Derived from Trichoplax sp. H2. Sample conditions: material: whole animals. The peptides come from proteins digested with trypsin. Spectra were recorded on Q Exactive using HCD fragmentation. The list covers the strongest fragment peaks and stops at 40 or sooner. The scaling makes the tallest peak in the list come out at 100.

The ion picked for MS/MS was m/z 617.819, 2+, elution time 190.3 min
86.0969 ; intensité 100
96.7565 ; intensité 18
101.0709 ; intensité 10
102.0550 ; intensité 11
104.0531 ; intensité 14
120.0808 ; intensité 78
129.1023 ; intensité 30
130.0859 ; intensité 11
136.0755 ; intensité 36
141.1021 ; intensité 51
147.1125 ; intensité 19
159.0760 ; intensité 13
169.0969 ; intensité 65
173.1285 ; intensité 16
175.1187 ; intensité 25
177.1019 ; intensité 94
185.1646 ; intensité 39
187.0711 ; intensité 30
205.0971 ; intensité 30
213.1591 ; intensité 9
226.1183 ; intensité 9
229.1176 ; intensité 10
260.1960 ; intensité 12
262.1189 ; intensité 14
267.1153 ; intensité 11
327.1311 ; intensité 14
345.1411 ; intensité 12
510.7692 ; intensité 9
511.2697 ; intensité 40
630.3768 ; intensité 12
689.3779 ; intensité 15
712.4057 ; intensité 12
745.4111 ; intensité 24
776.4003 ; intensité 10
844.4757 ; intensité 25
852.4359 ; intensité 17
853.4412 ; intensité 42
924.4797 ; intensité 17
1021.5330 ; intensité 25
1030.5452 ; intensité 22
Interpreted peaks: 86.0969 immonium L/I | 101.0709 immonium Q | 102.0550 immonium E | 120.0808 immonium F | 129.1023 y1-H2O+ | 130.0859 y1-NH3+ | 147.1125 y1+ | 159.0760 internal GE-CO | 177.1019 a2+ | 187.0711 internal GE | 205.0971 b2+ | 229.1176 internal EV | 260.1960 y2+ | 262.1189 b3+ | 630.3768 y5+ | 745.4111 y6+ | 844.4757 y7+ | 1030.5452 y9+
Possible sequences: {"GFGEVDIQEIK": 0.99}
Molecular formula: C55H87N13O19 | Backbone bonds with an ion: 7 of 10 | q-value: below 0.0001 | Stretches of unproven order: G1-F2, I7-E9